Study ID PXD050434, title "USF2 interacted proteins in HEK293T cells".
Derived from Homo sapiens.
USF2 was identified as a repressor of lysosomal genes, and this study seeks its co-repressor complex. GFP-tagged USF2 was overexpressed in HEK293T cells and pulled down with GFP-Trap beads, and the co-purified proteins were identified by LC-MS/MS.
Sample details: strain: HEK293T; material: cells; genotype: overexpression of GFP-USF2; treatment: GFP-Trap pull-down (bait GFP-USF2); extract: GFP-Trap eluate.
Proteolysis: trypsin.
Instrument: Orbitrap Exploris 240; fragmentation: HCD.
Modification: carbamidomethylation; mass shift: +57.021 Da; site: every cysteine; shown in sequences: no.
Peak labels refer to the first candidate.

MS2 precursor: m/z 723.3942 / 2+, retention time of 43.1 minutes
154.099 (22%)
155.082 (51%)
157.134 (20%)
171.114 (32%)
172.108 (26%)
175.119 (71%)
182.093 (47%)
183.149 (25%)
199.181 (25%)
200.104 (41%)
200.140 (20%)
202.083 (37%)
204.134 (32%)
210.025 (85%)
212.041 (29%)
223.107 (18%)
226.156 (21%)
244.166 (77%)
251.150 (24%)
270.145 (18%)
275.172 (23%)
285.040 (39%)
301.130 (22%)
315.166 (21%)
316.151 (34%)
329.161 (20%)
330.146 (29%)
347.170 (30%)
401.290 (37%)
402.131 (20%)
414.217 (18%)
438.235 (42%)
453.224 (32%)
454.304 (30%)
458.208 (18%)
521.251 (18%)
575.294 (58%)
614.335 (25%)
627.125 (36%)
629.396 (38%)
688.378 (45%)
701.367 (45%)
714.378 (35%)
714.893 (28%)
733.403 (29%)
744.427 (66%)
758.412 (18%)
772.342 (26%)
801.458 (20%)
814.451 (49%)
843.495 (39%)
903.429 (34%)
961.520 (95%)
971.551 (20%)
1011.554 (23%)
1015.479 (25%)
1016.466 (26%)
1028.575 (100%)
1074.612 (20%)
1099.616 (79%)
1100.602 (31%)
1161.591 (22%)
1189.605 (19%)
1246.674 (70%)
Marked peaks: 172.108 a2 | 175.119 y1 | 182.093 b2-H2O | 200.104 b2 | 329.161 b3-H2O | 330.146 b3-NH3 | 347.170 b3 | 401.290 y3 | 458.208 b5-NH3 | 629.396 y5 | 714.378 p-H2O(2+) | 744.427 y6 | 843.495 y7 | 971.551 y8 | 1011.554 y9-NH3 | 1028.575 y9 | 1099.616 y10 | 1246.674 y11
Best candidate: QAFAGQVDLDLLR, confident
Modified residues: none
Elemental formula: C64H104N18O20
Calculated monoisotopic mass: 1444.7674 Da
Mass error: +4.4 ppm
Explained intensity: 35%
Order taken from the database: Q1-A2, L9-D10